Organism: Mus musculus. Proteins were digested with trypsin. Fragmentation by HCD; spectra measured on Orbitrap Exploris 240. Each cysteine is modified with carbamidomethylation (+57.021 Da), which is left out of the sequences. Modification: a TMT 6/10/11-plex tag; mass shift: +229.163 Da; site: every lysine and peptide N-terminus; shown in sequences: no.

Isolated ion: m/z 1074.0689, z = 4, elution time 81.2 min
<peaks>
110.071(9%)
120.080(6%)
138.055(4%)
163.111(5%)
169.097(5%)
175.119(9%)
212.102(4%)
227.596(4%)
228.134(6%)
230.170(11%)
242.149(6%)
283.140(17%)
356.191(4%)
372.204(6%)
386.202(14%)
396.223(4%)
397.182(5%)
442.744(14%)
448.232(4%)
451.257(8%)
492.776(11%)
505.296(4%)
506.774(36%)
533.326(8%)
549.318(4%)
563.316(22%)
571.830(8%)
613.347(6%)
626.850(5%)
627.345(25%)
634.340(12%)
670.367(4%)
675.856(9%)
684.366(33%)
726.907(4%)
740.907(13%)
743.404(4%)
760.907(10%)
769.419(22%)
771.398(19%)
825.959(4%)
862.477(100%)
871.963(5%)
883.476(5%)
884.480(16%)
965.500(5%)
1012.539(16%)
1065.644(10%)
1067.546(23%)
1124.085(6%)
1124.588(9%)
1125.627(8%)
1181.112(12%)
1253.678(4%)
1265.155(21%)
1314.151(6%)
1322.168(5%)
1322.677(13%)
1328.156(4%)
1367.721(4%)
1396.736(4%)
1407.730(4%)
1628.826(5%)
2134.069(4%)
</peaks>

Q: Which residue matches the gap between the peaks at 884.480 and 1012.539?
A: The difference is 128.059, which corresponds to glutamine (Q), residue mass 128.059.

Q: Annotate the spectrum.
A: y1 (175.119); y3 (448.232); y6 (1065.644); y6^2+ (533.326); y9 (1396.736); y11 (1628.826); y14^2+ (965.500); y16 (2134.069); y16^2+ (1067.546); y17^2+ (1124.085); y18^2+ (1181.112); y20^2+ (1265.155); y21^2+ (1322.168); b2 (505.296); b3 (634.340); b4 (771.398); b4^2+ (386.202); b5 (884.480); b5^2+ (442.744); b6 (1012.539); b6^2+ (506.774); b7 (1125.627); b7^2+ (563.316); b8 (1253.678); b8^2+ (627.345); b9 (1367.721); b9^2+ (684.366); b10^2+ (740.907); b11^2+ (769.419); b12^2+ (825.959); b9-NH3^2+ (675.856); b11-NH3^2+ (760.907); a4 (743.404); int PA (169.097); int NP (212.102); int NL (228.134); int LQ (242.149); int NPA (283.140); int LQN (356.191); int INPA (396.223); int NPAN (397.182); imm H (110.071); imm F (120.080); tag ion (230.170); y17^2+ 13C (1124.588); y21^2+ 13C (1322.677)

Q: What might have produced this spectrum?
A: FQEHLQLQNLGINPANIGFSTLTMESDKFICIR, almost certain

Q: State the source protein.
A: Clathrin heavy chain 1 (Cltc, Q68FD5), residues 9 to 41; the same sequence is also encoded elsewhere (other genes: 1).

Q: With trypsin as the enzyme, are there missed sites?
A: 1 found, after K28.

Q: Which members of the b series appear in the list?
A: b2, b3, b4, b5, b6, b7, b8, b9, b10, b11 and b12.